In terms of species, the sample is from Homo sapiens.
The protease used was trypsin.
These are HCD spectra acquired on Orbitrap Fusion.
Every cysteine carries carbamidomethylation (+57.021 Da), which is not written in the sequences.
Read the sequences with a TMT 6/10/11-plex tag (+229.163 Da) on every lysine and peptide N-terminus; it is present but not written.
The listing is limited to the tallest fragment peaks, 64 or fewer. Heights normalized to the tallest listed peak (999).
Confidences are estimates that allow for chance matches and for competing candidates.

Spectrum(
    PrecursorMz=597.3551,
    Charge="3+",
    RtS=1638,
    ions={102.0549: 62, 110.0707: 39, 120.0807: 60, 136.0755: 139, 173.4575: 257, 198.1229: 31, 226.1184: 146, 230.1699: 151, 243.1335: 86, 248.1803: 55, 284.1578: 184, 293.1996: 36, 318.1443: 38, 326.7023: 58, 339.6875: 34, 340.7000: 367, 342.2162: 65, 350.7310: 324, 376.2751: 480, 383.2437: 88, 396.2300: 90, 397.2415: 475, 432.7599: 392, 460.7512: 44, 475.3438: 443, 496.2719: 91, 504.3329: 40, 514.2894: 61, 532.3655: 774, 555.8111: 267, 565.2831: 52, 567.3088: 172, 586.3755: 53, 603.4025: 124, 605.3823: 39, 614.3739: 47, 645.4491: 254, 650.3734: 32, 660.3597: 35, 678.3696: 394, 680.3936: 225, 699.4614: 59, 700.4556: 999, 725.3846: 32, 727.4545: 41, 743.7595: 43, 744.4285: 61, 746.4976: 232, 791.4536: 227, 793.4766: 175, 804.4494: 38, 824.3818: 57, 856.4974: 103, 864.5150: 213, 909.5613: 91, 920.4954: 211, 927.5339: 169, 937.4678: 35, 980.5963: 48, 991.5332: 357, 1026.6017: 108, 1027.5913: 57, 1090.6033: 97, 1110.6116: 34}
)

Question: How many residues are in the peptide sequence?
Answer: It has 12 residues.

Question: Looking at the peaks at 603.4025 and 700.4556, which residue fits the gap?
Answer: The two peaks differ by 97.0531; this matches proline (P), residue mass 97.0528.

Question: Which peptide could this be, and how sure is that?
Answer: M[+15.9949]TSILEAVPQVK (high, 99%)

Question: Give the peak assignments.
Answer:
  700.4556 y4
  376.2751 y1
  475.3438 y2
  678.3696 b4
  991.5332 b7
  350.7310 y4²⁺
  791.4536 b5
  920.4954 b6
  927.5339 b7-CH4SO
  230.1699 intact tag
  603.4025 y3
  1026.6017 b8-CH4SO
  856.4974 b6-CH4SO
  1090.6033 b8
  342.2162 y4-NH3²⁺
  102.0549 E immonium
  586.3755 y3-NH3
  565.2831 b3
  614.3739 b4-CH4SO
  727.4545 b5-CH4SO
  660.3597 b4-H2O
  650.3734 a4

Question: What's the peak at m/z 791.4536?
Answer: The peak at m/z 791.4536 is assigned to b5, which represents the first 5 residues (MTSIL), charge 1+.

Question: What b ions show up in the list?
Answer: b3, b4, b5, b6, b7 and b8.

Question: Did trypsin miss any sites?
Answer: There are none.